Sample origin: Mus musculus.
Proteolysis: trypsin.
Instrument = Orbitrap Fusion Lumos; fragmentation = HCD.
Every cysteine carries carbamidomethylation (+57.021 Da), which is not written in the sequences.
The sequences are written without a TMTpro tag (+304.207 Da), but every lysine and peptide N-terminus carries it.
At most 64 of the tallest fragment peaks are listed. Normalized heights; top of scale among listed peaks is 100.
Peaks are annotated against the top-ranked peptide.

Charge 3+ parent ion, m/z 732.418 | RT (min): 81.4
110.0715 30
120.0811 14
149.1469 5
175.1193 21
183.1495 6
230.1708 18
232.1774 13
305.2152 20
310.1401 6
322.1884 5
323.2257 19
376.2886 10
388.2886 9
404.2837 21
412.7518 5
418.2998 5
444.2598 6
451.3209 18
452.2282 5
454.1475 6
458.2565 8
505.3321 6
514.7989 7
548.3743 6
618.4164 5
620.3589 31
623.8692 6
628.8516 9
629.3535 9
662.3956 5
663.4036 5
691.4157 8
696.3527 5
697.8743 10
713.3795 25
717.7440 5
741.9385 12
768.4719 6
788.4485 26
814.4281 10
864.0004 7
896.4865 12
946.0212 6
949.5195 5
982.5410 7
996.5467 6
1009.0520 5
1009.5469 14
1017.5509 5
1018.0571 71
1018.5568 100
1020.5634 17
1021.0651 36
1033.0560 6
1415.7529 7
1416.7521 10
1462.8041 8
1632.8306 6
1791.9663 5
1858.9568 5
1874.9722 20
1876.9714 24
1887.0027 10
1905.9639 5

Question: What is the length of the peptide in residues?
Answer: The peptide has 13 residues.

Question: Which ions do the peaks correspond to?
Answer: 175.12 = y1 +R, 322.19 = y2 +F, 713.38 = y5 +PFF, 814.43 = y6 +T, 623.87 = y7^2+ +K, 1462.80 = y9 +SE, 788.45 = y10^2+ +L, 1791.97 = y12 +TD, 896.49 = y12^2+, 404.28 = b1 +V, 505.33 = b2 +T, 620.36 = b3 +D, 949.52 = b6 +LSE, 691.42 = b7^2+ +K, 741.94 = b8^2+ +T, 864.00 = b10^2+ +PF, 452.23 = y3-NH3, 696.35 = y5-NH3, 376.29 = a1, 663.40 = int(EKT), 120.08 = Imm-F, 305.22 = intact tag

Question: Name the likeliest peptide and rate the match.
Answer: VTDLSEKTPFFFR
Probability: 99%

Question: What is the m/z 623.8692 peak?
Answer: Ion: y7^2+. m/z: 623.8692. Corresponds to the last 7 residues (KTPFFFR), charge 2+.

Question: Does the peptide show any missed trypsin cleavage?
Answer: The peptide has 1, after K7.

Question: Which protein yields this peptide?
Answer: Titin (Ttn, A2ASS6), residues 29215 to 29227.